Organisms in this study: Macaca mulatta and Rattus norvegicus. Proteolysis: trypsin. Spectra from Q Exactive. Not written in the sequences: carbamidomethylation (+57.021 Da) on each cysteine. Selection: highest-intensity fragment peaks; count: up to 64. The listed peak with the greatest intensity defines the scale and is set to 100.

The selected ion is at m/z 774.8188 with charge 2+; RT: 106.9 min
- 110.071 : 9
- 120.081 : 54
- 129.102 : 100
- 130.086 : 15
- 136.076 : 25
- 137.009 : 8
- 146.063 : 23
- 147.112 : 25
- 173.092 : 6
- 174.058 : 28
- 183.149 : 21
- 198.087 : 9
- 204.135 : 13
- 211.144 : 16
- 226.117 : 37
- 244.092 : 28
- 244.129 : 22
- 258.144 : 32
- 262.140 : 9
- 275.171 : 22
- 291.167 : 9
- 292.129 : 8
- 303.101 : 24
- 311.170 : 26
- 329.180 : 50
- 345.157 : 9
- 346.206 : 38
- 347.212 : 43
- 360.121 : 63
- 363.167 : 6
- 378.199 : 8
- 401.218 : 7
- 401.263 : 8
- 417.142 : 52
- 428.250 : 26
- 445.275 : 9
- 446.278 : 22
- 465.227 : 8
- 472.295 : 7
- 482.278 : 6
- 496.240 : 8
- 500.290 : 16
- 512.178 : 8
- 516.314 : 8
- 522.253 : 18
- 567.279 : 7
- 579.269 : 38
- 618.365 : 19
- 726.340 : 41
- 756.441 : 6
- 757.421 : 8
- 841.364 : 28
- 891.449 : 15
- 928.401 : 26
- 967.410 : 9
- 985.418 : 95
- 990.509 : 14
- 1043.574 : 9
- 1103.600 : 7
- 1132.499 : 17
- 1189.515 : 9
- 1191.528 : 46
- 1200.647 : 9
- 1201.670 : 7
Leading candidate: (ac)-MEGGFGSDFGGSSSGK
ID confidence: confident, 99%
Mods: acetylation on the N-terminus; Mass error: +2.1 ppm; Bond coverage: 15 of 15; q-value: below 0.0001; Source protein: Mitochondrial import inner membrane translocase subunit (TIMM13, F6R7Z6); Residues: 1-16; Species: Macaca mulatta; Order not fixed by the main ion series: none
Peak labels:
| m/z | ion |
|---|---|
| 147.112 | y1 |
| 204.135 | y2 |
| 291.167 | y3 |
| 378.199 | y4 |
| 465.227 | y5 |
| 522.253 | y6 |
| 579.269 | y7 |
| 726.340 | y8 |
| 841.364 | y9 |
| 928.401 | y10 |
| 985.418 | y11 |
| 1132.499 | y12 |
| 1189.515 | y13 |
| 174.058 | b1 |
| 303.101 | b2 |
| 360.121 | b3 |
| 417.142 | b4 |
| 129.102 | y1-H2O |
| 130.086 | y1-NH3 |
| 967.410 | y11-H2O |
| 146.063 | a1 |
| 244.092 | internal-EGG |
| 292.129 | internal-FGS |
| 120.081 | immonium F |